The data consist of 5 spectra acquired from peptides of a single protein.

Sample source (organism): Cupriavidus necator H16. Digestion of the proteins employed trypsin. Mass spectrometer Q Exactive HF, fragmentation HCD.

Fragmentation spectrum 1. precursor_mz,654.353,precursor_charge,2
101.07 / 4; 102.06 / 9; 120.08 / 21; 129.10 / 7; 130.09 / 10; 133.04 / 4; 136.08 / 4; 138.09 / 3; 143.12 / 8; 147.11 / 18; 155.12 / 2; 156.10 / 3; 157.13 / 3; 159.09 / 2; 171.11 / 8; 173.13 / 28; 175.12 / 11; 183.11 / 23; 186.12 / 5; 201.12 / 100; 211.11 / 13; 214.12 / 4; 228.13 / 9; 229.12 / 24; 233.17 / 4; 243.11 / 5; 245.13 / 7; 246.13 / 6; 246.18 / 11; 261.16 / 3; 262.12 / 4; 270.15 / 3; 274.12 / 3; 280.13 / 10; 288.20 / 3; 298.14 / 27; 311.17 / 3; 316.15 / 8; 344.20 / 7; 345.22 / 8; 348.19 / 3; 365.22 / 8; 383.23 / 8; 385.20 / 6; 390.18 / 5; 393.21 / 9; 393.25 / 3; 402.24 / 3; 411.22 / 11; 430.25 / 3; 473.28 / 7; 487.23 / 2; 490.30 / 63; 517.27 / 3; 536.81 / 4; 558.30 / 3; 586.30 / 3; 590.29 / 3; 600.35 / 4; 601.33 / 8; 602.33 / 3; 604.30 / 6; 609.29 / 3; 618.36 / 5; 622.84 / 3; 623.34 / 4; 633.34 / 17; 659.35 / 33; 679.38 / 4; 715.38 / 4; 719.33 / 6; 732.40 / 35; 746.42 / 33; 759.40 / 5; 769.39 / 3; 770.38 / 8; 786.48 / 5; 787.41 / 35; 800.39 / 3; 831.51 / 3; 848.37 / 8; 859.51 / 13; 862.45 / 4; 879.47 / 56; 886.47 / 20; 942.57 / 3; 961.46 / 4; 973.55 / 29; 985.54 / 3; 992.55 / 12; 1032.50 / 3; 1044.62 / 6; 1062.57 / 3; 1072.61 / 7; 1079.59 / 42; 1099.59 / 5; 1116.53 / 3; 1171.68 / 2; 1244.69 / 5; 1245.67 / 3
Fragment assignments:
- y_1, 147.11
- y_2, 246.18
- y_3, 393.25
- y_4, 490.30
- y_5, 618.36
- y_6, 732.40
- y_7, 879.47
- y_8, 992.55
- y_9, 1079.59
- b_2, 229.12
- b_3, 316.15
- y_1-H2O, 129.10
- y_1-NH3, 130.09
- y_5-NH3, 601.33
- y_6-NH3, 715.38
- y_7-NH3, 862.45
- y_9-NH3, 1062.57
- b_2-H2O, 211.11
- b_3-H2O, 298.14
- b_4-H2O, 411.22
- b_5-H2O, 558.30
- b_7-H2O, 800.39
- a_1, 102.06
- a_2, 201.12
- internal LF-CO, 233.17
- internal NQ, 243.11
- internal PF, 245.13
- internal LF, 261.16
- internal FN, 262.12
- internal PFV, 344.20
- internal SLF, 348.19
- internal FNQ, 390.18
- internal FNQP, 487.23
- imm Q, 101.07
- imm F, 120.08
Ranking:
1. EVSLFNQPFVK [almost certain]
Probably mixed in: RVVYDLINVVQGEANLR (3+), giving y_1 175.12, y_2 288.20, y_3 402.24, y_4 473.28, y_5 602.33, b_5 633.34, y_6 659.35, b_6 746.42, y_7 787.41, b_7 859.51, y_8 886.47, b_8 973.55, y_9 985.54, b_9 1072.61, y_10 1099.59, b_10 1171.68

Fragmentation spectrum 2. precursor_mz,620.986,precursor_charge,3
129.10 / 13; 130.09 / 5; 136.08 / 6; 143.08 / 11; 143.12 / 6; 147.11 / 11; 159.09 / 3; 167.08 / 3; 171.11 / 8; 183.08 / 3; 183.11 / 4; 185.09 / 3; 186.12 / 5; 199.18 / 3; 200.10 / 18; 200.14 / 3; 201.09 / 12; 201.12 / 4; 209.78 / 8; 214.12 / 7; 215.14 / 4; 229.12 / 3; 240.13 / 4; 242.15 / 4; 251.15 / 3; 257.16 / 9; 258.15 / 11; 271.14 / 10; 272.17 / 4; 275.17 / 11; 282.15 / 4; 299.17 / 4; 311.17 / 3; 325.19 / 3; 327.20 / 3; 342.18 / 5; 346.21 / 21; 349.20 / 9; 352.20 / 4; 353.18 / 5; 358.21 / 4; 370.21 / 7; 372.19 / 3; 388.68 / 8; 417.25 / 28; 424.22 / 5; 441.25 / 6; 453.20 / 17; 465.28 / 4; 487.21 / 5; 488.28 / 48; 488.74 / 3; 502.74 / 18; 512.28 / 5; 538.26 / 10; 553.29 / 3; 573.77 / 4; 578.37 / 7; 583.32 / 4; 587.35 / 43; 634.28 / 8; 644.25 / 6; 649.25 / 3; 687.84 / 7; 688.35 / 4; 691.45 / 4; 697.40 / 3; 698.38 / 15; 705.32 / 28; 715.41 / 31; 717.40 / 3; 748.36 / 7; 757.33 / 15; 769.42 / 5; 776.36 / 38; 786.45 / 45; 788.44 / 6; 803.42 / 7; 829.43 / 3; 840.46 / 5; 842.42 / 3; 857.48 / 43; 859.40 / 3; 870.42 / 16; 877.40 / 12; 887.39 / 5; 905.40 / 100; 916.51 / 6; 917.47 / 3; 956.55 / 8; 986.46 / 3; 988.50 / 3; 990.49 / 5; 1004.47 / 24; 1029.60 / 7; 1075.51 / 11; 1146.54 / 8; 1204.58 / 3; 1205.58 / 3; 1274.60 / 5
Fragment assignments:
- y_1, 147.11
- y_2, 275.17
- y_3, 346.21
- y_4, 417.25
- y_5, 488.28
- y_6, 587.35
- y_7, 715.41
- y_7++, 358.21
- y_8, 786.45
- y_9, 857.48
- y_10, 956.55
- b_2, 257.16
- b_3, 372.19
- b_4, 487.21
- b_5, 634.28
- b_6, 705.32
- b_7, 776.36
- b_7++, 388.68
- b_8, 905.40
- b_8++, 453.20
- b_9, 1004.47
- b_9++, 502.74
- b_10, 1075.51
- b_10++, 538.26
- b_11, 1146.54
- b_11++, 573.77
- b_12, 1274.60
- y_1-H2O, 129.10
- y_1-NH3, 130.09
- y_2-NH3, 258.15
- y_7-NH3, 698.38
- y_8-NH3, 769.42
- y_9-NH3, 840.46
- b_2-NH3, 240.13
- b_8-H2O, 887.39
- b_9-H2O, 986.46
- a_7, 748.36
- a_8, 877.40
- internal AA, 143.08
- internal VA-CO, 143.12
- internal VA, 171.11
- internal AE-H2O, 183.08
- internal AQ, 200.10
- internal AE, 201.09
- internal EV-CO, 201.12
- internal AAA, 214.12
- internal EV, 229.12
- internal VAA, 242.15
- internal AAQ, 271.14
- internal AQV, 299.17
- internal AAAQ, 342.18
- internal VAAQ, 370.21
Ranking:
1. KQDDFAAEVAAQVAAAQK [almost certain]
Probably mixed in: IHTLIIEPSVGLTDAEADDIARK (4+), giving b_2 251.15, b_3 352.20, b_4 465.28, b_5 578.37, b_6 691.45, y_8 917.47, y_9 988.50, y_11 1204.58

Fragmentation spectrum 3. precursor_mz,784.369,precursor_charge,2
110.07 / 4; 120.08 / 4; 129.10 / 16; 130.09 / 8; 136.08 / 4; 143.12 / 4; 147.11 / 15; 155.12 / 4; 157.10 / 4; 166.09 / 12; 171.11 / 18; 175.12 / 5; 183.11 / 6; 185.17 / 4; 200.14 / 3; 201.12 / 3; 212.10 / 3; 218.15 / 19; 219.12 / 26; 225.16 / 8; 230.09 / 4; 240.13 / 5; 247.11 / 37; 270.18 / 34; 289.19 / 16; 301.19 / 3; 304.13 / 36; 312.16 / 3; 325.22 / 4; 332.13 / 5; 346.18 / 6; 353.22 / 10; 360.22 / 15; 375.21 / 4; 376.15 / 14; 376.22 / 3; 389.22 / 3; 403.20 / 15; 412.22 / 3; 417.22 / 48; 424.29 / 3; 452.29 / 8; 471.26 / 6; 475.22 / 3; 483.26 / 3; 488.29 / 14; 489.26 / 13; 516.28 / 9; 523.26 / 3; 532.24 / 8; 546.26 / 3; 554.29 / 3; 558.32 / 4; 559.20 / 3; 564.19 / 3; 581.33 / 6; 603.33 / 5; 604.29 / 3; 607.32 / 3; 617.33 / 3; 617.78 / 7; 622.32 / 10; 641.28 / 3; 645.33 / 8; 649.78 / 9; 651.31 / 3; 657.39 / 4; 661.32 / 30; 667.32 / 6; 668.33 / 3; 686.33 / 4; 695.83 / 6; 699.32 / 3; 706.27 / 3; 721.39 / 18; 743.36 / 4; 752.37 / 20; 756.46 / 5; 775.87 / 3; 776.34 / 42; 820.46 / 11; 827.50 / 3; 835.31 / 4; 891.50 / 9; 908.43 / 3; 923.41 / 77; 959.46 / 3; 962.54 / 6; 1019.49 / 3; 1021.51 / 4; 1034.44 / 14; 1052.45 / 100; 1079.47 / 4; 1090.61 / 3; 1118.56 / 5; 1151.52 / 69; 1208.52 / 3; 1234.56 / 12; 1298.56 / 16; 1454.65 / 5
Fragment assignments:
- y_1, 147.11
- y_2, 218.15
- y_3, 289.19
- y_4, 360.22
- y_5, 489.26
- y_6, 604.29
- y_7, 661.32
- y_8, 776.34
- y_9, 923.41
- y_10, 1052.45
- y_11, 1151.52
- y_12, 1298.56
- y_12++, 649.78
- y_13++, 699.32
- y_14, 1454.65
- b_2, 171.11
- b_3, 270.18
- b_4, 417.22
- b_5, 516.28
- b_6, 645.33
- b_10, 1079.47
- b_11, 1208.52
- y_1-H2O, 129.10
- y_1-NH3, 130.09
- y_2-H2O, 200.14
- y_2-NH3, 201.12
- y_10-H2O, 1034.44
- y_12-CH4SO, 1234.56
- y_12-CH4SO++, 617.78
- y_13-CH4SO++, 667.32
- b_4-CH4SO, 353.22
- b_5-CH4SO, 452.29
- b_6-CH4SO, 581.33
- a_2, 143.12
- a_4, 389.22
- a_5, 488.29
- a_6, 617.33
- parent-CH4SO++, 752.37
- internal GV, 157.10
- internal VM(ox)-CO, 219.12
- internal VM(ox), 247.11
- internal GVM(ox), 304.13
- internal VM(ox)V, 346.18
- internal M(ox)VE, 376.15
- internal GVM(ox)V, 403.20
- internal VM(ox)VE, 475.22
- imm F, 120.08
Ranking:
1. IGVM(ox)VEFDGDEAAAK [almost certain]

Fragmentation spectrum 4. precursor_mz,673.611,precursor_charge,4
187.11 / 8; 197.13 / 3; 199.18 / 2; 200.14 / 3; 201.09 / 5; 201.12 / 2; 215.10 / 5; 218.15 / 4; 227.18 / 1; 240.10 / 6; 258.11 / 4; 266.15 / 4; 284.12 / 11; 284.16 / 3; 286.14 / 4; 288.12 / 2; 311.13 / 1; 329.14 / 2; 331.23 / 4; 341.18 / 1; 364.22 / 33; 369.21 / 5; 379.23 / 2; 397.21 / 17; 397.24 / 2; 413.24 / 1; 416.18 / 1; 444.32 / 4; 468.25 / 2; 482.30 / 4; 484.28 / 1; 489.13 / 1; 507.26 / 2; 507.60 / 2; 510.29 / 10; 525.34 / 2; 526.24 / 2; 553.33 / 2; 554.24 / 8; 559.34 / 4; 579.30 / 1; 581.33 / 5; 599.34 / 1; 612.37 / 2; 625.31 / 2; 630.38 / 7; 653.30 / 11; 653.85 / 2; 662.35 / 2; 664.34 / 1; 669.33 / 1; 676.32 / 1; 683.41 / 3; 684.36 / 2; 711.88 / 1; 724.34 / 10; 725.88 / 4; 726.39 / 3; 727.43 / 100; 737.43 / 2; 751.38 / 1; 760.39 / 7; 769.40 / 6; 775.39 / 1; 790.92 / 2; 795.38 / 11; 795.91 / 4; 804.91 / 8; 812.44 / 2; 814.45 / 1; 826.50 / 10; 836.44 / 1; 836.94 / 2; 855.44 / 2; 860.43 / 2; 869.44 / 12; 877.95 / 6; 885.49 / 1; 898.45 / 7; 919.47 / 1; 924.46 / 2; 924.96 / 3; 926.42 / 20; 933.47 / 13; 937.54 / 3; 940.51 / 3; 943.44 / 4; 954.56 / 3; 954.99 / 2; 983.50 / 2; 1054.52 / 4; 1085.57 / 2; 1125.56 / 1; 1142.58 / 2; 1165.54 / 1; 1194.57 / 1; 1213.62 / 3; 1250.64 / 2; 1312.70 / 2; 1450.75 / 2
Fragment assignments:
- y_2, 218.15
- y_3, 331.23
- y_4, 444.32
- y_5, 559.34
- y_6, 630.38
- y_7, 727.43
- y_7++, 364.22
- y_8, 826.50
- y_9, 954.56
- b_2, 215.10
- b_3, 286.14
- b_5, 554.24
- b_6, 653.30
- b_7, 724.34
- b_8, 795.38
- b_9, 926.42
- b_10, 1054.52
- b_12, 1250.64
- b_14, 1450.75
- b_14++, 725.88
- b_15++, 769.40
- b_16++, 804.91
- b_17++, 869.44
- b_18++, 933.47
- y_2-H2O, 200.14
- y_2-NH3, 201.12
- y_6-H2O, 612.37
- y_9-NH3, 937.54
- y_18-NH3++, 940.51
- b_15-H2O++, 760.39
- b_16-H2O++, 795.91
- b_17-H2O++, 860.43
- b_18-H2O++, 924.46
- b_18-NH3++, 924.96
- a_2, 187.11
- a_5, 526.24
- a_6, 625.31
- internal PV, 197.13
- internal LI-CO, 199.18
- internal AE, 201.09
- internal LI, 227.18
- internal EQ-H2O, 240.10
- internal EQ, 258.11
- internal PVS-H2O, 266.15
- internal PAD, 284.12
- internal PVS, 284.16
- internal SAE, 288.12
- internal AEQ-H2O, 311.13
- internal AEQ, 329.14
- internal PADL, 397.21
- internal PVSL, 397.24
- internal ADLI, 413.24
- internal SAEQ, 416.18
- internal PVSLS, 484.28
- internal PADLI, 510.29
- internal PADLIA, 581.33
Ranking:
1. DVAMHVAAMKPVSLSAEQVPADLIAK [almost certain]

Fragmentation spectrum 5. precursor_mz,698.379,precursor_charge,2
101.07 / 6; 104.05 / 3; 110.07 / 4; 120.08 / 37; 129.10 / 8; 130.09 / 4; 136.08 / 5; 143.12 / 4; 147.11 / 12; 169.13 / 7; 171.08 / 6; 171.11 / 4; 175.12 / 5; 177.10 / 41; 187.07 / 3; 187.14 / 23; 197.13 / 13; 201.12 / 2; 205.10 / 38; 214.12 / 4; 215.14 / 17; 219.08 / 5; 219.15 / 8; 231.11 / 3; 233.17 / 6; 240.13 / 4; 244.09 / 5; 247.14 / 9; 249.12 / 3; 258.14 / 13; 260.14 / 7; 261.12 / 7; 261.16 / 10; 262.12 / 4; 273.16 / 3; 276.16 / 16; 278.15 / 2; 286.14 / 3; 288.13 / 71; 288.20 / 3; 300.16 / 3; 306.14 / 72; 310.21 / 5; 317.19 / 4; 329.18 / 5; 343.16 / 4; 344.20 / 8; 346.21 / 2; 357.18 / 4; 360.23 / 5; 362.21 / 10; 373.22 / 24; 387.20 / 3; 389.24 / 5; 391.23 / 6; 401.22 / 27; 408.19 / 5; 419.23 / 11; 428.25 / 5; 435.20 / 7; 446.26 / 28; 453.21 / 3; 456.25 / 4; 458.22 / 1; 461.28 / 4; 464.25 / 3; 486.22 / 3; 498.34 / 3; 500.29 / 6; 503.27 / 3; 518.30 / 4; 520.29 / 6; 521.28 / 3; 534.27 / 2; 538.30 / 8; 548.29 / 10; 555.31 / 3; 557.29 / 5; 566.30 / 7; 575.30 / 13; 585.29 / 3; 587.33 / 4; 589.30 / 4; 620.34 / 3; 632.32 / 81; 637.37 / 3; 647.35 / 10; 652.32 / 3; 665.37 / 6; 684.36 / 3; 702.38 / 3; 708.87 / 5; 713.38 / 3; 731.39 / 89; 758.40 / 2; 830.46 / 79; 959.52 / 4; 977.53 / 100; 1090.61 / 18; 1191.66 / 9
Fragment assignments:
- y_1, 147.11
- y_2, 276.16
- y_3, 389.24
- y_4, 446.26
- y_5, 575.30
- y_6, 632.32
- y_7, 731.39
- y_8, 830.46
- y_9, 977.53
- y_10, 1090.61
- y_11, 1191.66
- b_2, 205.10
- b_3, 306.14
- b_4, 419.23
- b_5, 566.30
- b_6, 665.37
- y_1-H2O, 129.10
- y_1-NH3, 130.09
- y_2-H2O, 258.14
- y_4-H2O, 428.25
- y_5-H2O, 557.29
- y_7-H2O, 713.38
- y_9-H2O, 959.52
- y_11-H2O++, 587.33
- b_3-H2O, 288.13
- b_4-H2O, 401.22
- b_5-H2O, 548.29
- b_6-H2O, 647.35
- a_2, 177.10
- a_3, 278.15
- a_4, 391.23
- a_5, 538.30
- a_6, 637.37
- internal GI-CO, 143.12
- internal GI, 171.11
- internal GE, 187.07
- internal TL-CO, 187.14
- internal TL-H2O, 197.13
- internal TL, 215.14
- internal FV-CO, 219.15
- internal FT-H2O, 231.11
- internal LF-CO, 233.17
- internal GEG, 244.09
- internal FV, 247.14
- internal FT, 249.12
- internal LF, 261.16
- internal VGE, 286.14
- internal EGI, 300.16
- internal VGEG, 343.16
- internal FTL-H2O, 344.20
- internal FVV, 346.21
- internal GEGI, 357.18
- internal LFV, 360.23
- internal FTL, 362.21
- internal TLFV, 461.28
- imm F, 120.08
Ranking:
1. GFTLFVVGEGIEK [almost certain]

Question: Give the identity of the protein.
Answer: Elongation factor Ts (tsf, Q0KA17).

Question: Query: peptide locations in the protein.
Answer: IGVMVEFDGDEAAAK (159-173), DVAMHVAAMKPVSLSAEQVPADLIAK (174-199), EVSLFNQPFVK (232-242), GFTLFVVGEGIEK (261-273), KQDDFAAEVAAQVAAAQK (274-291).

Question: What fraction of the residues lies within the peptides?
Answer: Sequence coverage: 83/292 residues, 28%.